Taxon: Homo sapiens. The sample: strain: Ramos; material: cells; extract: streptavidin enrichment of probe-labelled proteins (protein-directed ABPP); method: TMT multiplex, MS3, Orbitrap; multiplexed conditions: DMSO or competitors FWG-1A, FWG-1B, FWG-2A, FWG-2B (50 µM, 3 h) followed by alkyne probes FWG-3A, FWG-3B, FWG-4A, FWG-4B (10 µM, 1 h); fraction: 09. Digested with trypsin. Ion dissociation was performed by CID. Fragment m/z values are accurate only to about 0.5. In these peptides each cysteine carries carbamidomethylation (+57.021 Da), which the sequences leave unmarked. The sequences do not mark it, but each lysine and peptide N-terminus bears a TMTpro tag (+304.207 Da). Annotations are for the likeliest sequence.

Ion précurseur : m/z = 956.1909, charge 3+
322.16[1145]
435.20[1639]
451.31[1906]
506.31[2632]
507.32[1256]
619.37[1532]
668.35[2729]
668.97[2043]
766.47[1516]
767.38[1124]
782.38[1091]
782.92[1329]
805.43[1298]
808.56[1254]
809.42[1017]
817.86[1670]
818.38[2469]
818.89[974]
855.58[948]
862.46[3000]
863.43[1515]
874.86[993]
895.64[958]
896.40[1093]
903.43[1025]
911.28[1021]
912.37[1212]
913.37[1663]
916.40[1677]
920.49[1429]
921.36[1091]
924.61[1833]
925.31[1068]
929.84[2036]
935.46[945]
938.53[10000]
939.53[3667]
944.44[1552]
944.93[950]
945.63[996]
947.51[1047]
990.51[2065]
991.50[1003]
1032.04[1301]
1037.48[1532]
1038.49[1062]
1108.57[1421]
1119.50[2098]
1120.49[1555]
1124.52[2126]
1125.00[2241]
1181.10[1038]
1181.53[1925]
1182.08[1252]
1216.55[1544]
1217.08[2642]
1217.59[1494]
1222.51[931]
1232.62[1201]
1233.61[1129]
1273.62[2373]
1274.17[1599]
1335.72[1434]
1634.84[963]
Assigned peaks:
| m/z | ion |
|---|---|
| 322.16 | y2 |
| 435.20 | y3 |
| 506.31 | y4 |
| 619.37 | y5 or b3 |
| 766.47 | b4 or y14++ |
| 782.92 | b12++ |
| 805.43 | y7 |
| 817.86 | b13++ |
| 862.46 | y8 |
| 863.43 | y8 iso1 |
| 924.61 | b6 |
| 938.53 | b15++ |
| 990.51 | y9 |
| 991.50 | y9 iso1 |
| 1032.04 | b17++ |
| 1037.48 | b7 |
| 1038.49 | b7 iso1 |
| 1108.57 | b8 |
| 1119.50 | y10 |
| 1120.49 | y10 iso1 |
| 1124.52 | y21++ or b19++ |
| 1181.10 | b20++ |
| 1216.55 | b21++ |
| 1222.51 | b9 |
| 1232.62 | y11 |
| 1233.61 | y11 iso1 |
| 1335.72 | b10 |
| 1634.84 | b13 |
Hits:
* VNTFSALANIDLALEQGDALALFR, 0.99
Mods: only the fixed ones; Theoretical neutral mass: 2865.5561 Da; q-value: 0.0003; Stretches of unproven order: V1-A6, D11-L12, D18-L20, F23-R24